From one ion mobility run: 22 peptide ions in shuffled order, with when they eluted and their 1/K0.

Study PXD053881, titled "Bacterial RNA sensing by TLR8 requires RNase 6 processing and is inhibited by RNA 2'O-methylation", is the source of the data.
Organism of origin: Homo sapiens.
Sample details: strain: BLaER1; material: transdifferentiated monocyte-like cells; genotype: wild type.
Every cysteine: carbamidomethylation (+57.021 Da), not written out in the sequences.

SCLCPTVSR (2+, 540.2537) RT 17.6 min; 1/K0 = 0.862
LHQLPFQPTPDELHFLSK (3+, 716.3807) RT 73.4 min; 1/K0 = 0.901
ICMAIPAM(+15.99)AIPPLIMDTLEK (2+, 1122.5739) RT 93.3 min; 1/K0 = 1.257
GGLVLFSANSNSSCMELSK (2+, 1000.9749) RT 71.4 min; 1/K0 = 1.175
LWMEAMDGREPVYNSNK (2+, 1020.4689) RT 55.3 min; 1/K0 = 1.196
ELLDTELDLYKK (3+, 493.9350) RT 62.5 min; 1/K0 = 0.804
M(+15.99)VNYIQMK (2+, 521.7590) RT 29.6 min; 1/K0 = 0.860
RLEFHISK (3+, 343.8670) RT 19.4 min; 1/K0 = 0.704
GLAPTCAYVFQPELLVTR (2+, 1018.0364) RT 85.1 min; 1/K0 = 1.187
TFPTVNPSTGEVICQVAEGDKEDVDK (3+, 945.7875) RT 69.7 min; 1/K0 = 1.007
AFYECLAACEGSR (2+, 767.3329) RT 48.1 min; 1/K0 = 1.004
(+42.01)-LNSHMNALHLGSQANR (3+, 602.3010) RT 36.4 min; 1/K0 = 0.860
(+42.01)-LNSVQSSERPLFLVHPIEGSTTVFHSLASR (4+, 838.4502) RT 78.9 min; 1/K0 = 1.082
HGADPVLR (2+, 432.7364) RT 7.5 min; 1/K0 = 0.770
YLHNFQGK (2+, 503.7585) RT 9.7 min; 1/K0 = 0.844
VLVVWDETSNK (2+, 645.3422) RT 51.9 min; 1/K0 = 0.926
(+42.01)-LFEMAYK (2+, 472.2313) RT 73.0 min; 1/K0 = 0.833
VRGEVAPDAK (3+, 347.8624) RT 5.7 min; 1/K0 = 0.726
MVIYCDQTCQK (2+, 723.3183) RT 25.0 min; 1/K0 = 0.964
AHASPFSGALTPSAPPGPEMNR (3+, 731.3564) RT 54.3 min; 1/K0 = 0.918
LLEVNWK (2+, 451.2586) RT 17.4 min; 1/K0 = 0.822
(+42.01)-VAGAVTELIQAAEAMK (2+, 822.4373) RT 92.0 min; 1/K0 = 1.132